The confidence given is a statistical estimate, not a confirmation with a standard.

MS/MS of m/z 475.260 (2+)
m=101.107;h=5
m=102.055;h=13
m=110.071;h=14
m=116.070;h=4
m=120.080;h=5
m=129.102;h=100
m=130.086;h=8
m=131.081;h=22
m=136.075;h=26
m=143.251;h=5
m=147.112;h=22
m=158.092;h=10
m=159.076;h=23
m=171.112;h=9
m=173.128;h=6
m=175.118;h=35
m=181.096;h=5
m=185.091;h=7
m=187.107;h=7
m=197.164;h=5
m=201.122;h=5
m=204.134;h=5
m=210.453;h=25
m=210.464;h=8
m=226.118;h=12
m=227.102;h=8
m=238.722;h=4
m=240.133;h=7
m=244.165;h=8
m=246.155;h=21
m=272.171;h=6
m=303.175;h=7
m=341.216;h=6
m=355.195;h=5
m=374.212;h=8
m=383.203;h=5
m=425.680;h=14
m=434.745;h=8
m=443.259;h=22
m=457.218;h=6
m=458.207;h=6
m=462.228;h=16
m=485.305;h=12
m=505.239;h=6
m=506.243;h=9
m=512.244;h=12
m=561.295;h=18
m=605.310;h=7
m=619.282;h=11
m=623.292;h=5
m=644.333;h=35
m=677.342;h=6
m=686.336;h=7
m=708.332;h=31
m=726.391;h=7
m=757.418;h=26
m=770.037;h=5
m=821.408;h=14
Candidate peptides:
* KLM[+15.9949]VSEAR	0.99
PTMs: oxidation on M3
Chemical formula: C39H72N12O13S
Monoisotopic mass: 948.5063 Da
Backbone bonds with an ion: 6 of 7
Protein: Glycine-rich RNA-binding protein-like isoform X1 (LOC116299049, A0A6P8I4P7)
Location: 75-82
Order taken from the database: S5-E6
Annotation:
a1: 101.11
imm. E: 102.06
y1-NH3: 158.09
y1: 175.12
y2: 246.16
p-CH4SO^2+: 443.26
y4: 462.23
y5: 561.30
y6-CH4SO: 644.33
y6: 708.33
y7-CH4SO: 757.42
y7: 821.41

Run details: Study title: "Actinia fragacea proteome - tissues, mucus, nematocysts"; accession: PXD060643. The analysed material came from Actinia fragacea. The sample: extract: SDT buffer protein extract, trypsin digest. Proteolysis: trypsin. The peptides were measured on Q Exactive HF.